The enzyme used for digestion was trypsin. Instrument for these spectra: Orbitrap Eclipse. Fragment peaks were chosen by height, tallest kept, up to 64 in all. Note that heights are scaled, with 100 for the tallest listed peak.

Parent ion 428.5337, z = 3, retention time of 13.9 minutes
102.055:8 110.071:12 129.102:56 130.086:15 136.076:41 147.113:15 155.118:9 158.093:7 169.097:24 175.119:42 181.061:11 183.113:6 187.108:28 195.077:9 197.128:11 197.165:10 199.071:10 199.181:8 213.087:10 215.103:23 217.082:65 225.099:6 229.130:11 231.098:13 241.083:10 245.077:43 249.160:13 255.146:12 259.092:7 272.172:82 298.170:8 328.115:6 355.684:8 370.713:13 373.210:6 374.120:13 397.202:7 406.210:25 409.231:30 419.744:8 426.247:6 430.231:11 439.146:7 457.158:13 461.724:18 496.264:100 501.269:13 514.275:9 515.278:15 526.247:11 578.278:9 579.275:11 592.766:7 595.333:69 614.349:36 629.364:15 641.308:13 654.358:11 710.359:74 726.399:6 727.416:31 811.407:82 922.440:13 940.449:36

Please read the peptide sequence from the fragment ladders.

The precursor's neutral mass is 1282.579 Da, given m/z 428.5337 and charge 3+.

y series, reading in from the C-terminus, initial value water plus a proton (19.018):
y1 175.119: +156.101 = R
y2 272.172: +97.053 = P
y3 409.231: +137.059 = H
y4 496.264: +87.033 = S
y5 595.333: +99.069 = V
y6 710.359: +115.026 = D
y7 811.407: +101.048 = T
y8 940.449: +129.042 = E
Step from the final y ion to the whole peptide (MH+): 343.14 = a gap, left open

So far the sequence reads [343.14]ETDVSHPR, with masses in place of the unread parts.

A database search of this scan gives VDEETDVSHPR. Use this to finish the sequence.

VDE weighs 343.138, for the gap of 343.14.
The peptide's calculated mass is 1282.579 Da.

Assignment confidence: firm, 99%
Assigned peaks: 102.055 imm(E), 110.071 imm(H), 158.093 y1-NH3, 175.119 y1, 187.108 a2, 199.071 internal TD-H2O, 213.087 internal ET-H2O, 215.103 b2, 217.082 internal TD, 225.099 internal SH, 231.098 internal ET, 241.083 internal EE-H2O, 245.077 internal DE, 255.146 y2-NH3, 259.092 internal EE, 272.172 y2, 298.170 y5(2+), 355.684 y6(2+), 374.120 internal DEE, 397.202 y7-H2O(2+), 406.210 y7(2+), 409.231 y3, 461.724 y8-H2O(2+), 496.264 y4, 526.247 y9-H2O(2+), 592.766 y10(2+), 595.333 y5, 710.359 y6, 811.407 y7, 922.440 y8-H2O, 940.449 y8